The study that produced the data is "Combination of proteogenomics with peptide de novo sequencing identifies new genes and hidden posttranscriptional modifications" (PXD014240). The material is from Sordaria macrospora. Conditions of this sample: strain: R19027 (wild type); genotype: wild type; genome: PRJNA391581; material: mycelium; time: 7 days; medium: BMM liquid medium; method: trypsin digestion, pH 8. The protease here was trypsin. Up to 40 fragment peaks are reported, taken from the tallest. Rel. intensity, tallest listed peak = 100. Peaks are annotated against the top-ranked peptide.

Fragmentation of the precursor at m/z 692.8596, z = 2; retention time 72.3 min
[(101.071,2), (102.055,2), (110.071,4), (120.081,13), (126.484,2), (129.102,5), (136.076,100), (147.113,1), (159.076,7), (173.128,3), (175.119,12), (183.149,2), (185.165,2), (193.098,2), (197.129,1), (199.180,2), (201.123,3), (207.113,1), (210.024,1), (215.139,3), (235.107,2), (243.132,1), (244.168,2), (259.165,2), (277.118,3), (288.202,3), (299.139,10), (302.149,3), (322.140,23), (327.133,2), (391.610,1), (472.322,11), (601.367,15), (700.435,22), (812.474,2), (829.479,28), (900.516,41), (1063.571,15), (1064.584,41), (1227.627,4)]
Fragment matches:
  175.119 y1 +R
  288.202 y2 +L
  472.322 y4 +AL
  601.367 y5 +E
  700.435 y6 +V
  829.479 y7 +E
  900.516 y8 +A
  1063.571 y9 +Y
  159.076 b2 +TG
  322.140 b3 +Y
  207.113 int YA-CO
  235.107 int YA
  299.139 int YY-CO
  327.133 int YY
  102.055 E immonium
  136.076 Y immonium
Top candidate: TGYYAEVEALLR (prob. 99%)
Formula: C63H97N15O20; Calculated mass: 1383.7034 Da; Intensity explained: 74%; Cleavages seen: 9 of 11; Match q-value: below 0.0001; From protein: GA4 desaturase (SMACR_01528, A0A8S8ZZE0); Position in protein: 141-152; Species: Sordaria macrospora; Observed mass: 1383.705 Da; Order not shown by the fragments: T1-G2, A9-L10